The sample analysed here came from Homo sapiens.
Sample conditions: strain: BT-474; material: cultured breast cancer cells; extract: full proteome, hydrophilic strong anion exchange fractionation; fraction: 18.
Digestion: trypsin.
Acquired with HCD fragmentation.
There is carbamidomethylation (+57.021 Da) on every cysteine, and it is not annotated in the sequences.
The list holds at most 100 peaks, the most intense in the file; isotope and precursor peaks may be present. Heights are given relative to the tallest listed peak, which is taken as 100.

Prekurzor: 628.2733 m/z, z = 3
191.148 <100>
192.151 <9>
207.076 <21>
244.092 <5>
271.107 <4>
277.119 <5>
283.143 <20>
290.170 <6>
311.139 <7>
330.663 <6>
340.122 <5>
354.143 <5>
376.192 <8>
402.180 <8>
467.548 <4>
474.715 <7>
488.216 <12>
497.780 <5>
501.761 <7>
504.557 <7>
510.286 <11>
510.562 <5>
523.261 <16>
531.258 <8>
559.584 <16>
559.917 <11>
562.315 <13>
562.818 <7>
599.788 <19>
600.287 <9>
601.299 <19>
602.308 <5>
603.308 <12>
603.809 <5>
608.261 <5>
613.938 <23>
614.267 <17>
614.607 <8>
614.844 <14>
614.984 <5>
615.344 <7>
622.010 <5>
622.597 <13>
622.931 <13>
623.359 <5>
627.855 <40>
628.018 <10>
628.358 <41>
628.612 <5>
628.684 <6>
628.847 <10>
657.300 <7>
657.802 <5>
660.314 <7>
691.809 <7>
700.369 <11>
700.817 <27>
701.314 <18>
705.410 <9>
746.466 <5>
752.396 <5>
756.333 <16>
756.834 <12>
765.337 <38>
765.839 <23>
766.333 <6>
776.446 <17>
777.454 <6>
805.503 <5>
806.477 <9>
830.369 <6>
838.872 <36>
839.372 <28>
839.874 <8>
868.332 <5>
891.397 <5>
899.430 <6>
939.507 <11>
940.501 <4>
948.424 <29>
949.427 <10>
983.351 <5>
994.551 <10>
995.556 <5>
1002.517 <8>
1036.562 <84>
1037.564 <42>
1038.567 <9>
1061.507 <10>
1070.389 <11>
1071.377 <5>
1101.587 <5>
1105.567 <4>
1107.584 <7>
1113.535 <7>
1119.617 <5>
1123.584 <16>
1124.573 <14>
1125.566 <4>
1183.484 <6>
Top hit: (carb)-YFESDHLGSGSHFSNR, very strong, 99%
Mods: carbamylation on the N-terminus
Molecular formula: C81H111N25O28
Calculated monoisotopic mass: 1881.8030 Da
Error: -2.6 ppm
Protein: Uveal autoantigen with coiled-coil domains and ankyrin repeats (UACA, Q9BZF9)
Species: Homo sapiens
Observed mass: 1881.798 Da
Order taken from the database: S9-S11, S14-R16
Identified fragments:
376.192: y3+
523.261: y4+
660.314: y5+
330.663: y5++
891.397: y8+
948.424: y9+
474.715: y9++
1061.507: y10+
531.258: y10++
599.788: y11++
657.300: y12++
700.817: y13++
467.548: y13+++
765.337: y14++
510.562: y14+++
838.872: y15++
559.584: y15+++
207.076: b1+
354.143: b2+
691.809: y13-H2O++
756.333: y14-H2O++
622.597: prec-NH3+++
340.122: int. SDH
559.917: y15+++ iso1
600.287: y11++ iso1
622.931: prec-NH3+++ iso1
657.802: y12++ iso1
701.314: y13++ iso1
756.834: y14-H2O++ iso1
765.839: y14++ iso1
839.372: y15++ iso1
839.874: y15++ iso2
949.427: y9+ iso1